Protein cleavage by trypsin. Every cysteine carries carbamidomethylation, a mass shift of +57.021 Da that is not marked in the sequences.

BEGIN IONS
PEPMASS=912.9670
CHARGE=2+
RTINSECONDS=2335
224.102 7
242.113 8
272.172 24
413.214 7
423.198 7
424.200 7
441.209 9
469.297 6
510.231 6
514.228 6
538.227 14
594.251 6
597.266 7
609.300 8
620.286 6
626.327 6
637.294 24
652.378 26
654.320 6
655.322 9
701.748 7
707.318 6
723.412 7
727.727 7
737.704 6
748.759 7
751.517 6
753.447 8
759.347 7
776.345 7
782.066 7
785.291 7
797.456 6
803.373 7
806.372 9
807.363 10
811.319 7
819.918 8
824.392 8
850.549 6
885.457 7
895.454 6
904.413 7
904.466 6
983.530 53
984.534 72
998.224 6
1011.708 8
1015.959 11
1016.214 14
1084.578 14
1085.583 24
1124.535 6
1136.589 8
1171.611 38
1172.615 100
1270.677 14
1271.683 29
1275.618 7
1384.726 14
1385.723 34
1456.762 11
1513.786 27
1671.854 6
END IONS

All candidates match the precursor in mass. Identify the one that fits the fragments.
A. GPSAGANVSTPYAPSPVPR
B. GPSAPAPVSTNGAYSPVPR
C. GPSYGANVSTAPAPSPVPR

Option: A; peptide: GPSAGANVSTPYAPSPVPR.

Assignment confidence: 99%
Ions assigned: 272.17 [y2]; 652.38 [y6]; 723.41 [y7]; 983.53 [y9]; 1084.58 [y10]; 1171.61 [y11]; 1270.68 [y12]; 1384.73 [y13]; 242.11 [b3]; 441.21 [b6]; 654.32 [b8]; 224.10 [b3-H2O]; 423.20 [b6-H2O]; 538.23 [b7-NH3]; 637.29 [b8-NH3]; 824.39 [b10-H2O]; 413.21 [a6]; 626.33 [a8]